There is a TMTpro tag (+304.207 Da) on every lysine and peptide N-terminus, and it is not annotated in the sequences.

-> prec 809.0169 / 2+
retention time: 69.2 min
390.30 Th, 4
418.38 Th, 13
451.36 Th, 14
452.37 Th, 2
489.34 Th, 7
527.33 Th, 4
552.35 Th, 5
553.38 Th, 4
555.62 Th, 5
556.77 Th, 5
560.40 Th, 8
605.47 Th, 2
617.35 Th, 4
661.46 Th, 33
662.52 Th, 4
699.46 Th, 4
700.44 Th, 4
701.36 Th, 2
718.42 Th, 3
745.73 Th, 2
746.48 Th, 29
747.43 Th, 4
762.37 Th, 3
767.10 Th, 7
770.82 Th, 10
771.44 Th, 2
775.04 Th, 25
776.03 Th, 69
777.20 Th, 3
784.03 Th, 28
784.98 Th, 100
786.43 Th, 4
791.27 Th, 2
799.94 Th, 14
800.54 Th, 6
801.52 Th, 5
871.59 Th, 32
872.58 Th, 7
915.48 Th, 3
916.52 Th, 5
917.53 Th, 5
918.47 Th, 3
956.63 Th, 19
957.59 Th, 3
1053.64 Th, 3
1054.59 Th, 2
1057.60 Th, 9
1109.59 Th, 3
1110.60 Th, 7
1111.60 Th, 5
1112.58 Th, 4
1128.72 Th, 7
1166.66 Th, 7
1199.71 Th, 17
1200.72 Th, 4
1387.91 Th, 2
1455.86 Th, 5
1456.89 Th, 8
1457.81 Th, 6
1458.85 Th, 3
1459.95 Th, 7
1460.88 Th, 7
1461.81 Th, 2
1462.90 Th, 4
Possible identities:
* IAAGEPLPLK, probability 0.99
PTMs: only the fixed ones | Mass error: +2.1 ppm | Explained intensity: 40% | Protein's organism: Drosophila melanogaster | Precursor neutral mass: 1616.019 Da
Annotation: y1 451.36, y3 661.46, y5 871.59, y7 1057.60, y8 1128.72, y9 1199.71, b1 418.38, b2 489.34, b3 560.40, b4 617.35, b5 746.48, b7 956.63, b8 1053.64, b9 1166.66, y8-H2O 1110.60, a1 390.30, a5 718.42, p-H2O++ 799.94, y1 M+1 452.37, y3 M+1 662.52, b5 M+1 747.43, y5 M+1 872.58, b7 M+1 957.59, y9 M+1 1200.72

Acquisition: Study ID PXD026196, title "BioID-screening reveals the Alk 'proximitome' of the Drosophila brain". Species: Drosophila melanogaster. Sample details: material: larval brain; extract: streptavidin pull-down of biotinylated proteins. For digestion, trypsin was used. Note that the data were acquired on Orbitrap Fusion Lumos with CID fragmentation. Fragment masses are of low resolution, good to about 0.5 m/z.